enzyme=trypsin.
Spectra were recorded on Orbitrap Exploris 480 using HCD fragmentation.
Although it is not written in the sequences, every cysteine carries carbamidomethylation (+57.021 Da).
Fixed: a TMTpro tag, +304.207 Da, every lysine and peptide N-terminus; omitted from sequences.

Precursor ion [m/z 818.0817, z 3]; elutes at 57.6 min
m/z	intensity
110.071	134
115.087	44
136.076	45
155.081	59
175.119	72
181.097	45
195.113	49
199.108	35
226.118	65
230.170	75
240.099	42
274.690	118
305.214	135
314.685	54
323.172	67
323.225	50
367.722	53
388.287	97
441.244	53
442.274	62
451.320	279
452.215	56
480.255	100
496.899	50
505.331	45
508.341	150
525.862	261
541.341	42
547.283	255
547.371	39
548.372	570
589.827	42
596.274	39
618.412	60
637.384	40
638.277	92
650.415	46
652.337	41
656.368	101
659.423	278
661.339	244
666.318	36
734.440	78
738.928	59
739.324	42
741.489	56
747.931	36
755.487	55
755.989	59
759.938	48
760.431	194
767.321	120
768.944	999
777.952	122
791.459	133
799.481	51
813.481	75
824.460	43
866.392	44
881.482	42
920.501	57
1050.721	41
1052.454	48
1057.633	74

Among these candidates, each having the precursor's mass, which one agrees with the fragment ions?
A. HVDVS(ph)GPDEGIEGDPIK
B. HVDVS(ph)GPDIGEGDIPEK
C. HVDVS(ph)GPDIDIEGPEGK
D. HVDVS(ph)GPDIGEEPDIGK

HVDVS(ph)GPDIDIEGPEGK, listed as C.

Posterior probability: 99%
Assigned peaks:
451.320 → y1+
508.341 → y2+
637.384 → y3+
734.440 → y4+
367.722 → y4++
791.459 → y5+
920.501 → y6+
442.274 → b1+
541.341 → b2+
656.368 → b3+
596.274 → b8++
824.460 → b5-H3PO4+
881.482 → b6-H3PO4+
441.244 → b6-H3PO4++
547.283 → b8-H3PO4++
661.339 → b10-H3PO4++
110.071 → immonium H
305.214 → tag ion